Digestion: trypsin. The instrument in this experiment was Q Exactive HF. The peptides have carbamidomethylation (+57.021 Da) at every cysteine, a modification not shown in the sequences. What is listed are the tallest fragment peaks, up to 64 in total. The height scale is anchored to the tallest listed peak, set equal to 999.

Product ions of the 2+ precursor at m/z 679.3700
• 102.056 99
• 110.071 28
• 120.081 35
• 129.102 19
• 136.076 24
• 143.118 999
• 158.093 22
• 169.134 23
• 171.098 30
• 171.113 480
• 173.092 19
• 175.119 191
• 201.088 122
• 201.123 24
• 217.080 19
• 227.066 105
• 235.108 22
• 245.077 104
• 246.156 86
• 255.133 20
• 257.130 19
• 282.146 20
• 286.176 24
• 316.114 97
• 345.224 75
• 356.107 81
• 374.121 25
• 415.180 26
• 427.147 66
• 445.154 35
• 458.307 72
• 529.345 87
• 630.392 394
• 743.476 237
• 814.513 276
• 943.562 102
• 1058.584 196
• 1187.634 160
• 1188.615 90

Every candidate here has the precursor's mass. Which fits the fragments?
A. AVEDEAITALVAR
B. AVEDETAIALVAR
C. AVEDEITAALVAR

Choice A (AVEDEAITALVAR).

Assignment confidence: 0.99
Assignments: y1+ at 175.119; y2+ at 246.156; y3+ at 345.224; y4+ at 458.307; y5+ at 529.345; y6+ at 630.392; y7+ at 743.476; y8+ at 814.513; y9+ at 943.562; y10+ at 1058.584; y11+ at 1187.634; b2+ at 171.113; b4+ at 415.180; y1-NH3+ at 158.093; b3-H2O+ at 282.146; a2+ at 143.118; TA internal at 173.092; EA internal at 201.088; ED-CO internal at 217.080; ED-H2O internal at 227.066; ED internal at 245.077; AIT internal at 286.176; DEA internal at 316.114; EDE-H2O internal at 356.107; EDE internal at 374.121; EDEA internal at 445.154; Imm-E at 102.056